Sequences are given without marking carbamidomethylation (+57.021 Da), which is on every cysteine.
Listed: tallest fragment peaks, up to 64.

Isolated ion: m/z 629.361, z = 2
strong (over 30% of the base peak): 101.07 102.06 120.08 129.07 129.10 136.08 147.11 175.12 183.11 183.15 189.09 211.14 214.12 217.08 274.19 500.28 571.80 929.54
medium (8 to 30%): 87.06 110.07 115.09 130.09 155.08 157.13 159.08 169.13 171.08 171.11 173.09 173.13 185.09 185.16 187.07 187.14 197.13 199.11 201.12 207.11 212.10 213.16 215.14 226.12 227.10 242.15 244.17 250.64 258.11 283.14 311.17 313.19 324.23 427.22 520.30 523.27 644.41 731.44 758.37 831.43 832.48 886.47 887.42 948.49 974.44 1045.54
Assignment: VTQPTSGLSVIR, probability 99%
Modifications: none
Backbone bonds with an ion: 6 of 11
Protein match: Cullin family profile domain-containing protein (PANT1444_LOCUS18877, A0A7S0I076)
Location: 298-309
Protein's organism: Phaeocystis antarctica
Observed mass: 1256.707 Da
Residues whose order the peaks leave open: V1-T2, G7-I11
Identified fragments: 175.12 [y1+] | 644.41 [y6+] | 731.44 [y7+] | 832.48 [y8+] | 929.54 [y9+] | 201.12 [b2+] | 520.30 [y10-H2O++] | 183.11 [b2-H2O+] | 311.17 [b3-H2O+] | 173.13 [a2+] | 101.07 [immonium Q]

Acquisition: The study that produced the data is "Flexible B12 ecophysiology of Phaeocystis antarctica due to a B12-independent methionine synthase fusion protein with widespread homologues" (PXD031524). This one is from Phaeocystis antarctica. The protein sample was treated with trypsin for digestion. The mass spectrometer was Q Exactive.